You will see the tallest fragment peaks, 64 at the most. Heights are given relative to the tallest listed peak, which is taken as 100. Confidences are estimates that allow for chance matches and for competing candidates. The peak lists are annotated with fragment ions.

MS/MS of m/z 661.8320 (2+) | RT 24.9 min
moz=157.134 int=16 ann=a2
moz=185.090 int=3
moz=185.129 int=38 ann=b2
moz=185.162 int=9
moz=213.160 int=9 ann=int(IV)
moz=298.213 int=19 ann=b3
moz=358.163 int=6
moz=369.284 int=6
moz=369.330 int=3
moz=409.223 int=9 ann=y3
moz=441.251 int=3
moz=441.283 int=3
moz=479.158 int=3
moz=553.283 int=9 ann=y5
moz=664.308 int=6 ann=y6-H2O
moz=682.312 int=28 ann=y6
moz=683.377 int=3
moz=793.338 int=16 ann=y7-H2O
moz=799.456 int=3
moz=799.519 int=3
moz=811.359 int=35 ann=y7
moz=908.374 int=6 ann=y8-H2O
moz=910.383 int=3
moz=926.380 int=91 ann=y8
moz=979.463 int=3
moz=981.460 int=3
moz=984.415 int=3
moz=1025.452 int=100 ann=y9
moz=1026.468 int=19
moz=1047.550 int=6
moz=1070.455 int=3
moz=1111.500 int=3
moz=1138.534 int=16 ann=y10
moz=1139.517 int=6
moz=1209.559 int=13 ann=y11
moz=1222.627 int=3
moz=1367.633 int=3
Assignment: LAIVDEEGSAYR, probability 99%
Backbone bonds with an ion: 8 of 11
From protein: Soyasaponin III rhamnosyltransferase (UGT91H8, A0A067XTX4)
Residues the ladder does not order: G8-S9, A10-R12

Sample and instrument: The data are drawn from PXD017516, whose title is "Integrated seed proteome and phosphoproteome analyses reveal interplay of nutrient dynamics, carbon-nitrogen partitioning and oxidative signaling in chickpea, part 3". Species: Cicer arietinum. Sample conditions: material: seed; extract: TiO2 phosphopeptide enrichment. Protease for the digest: trypsin. Data were collected on TripleTOF 6600.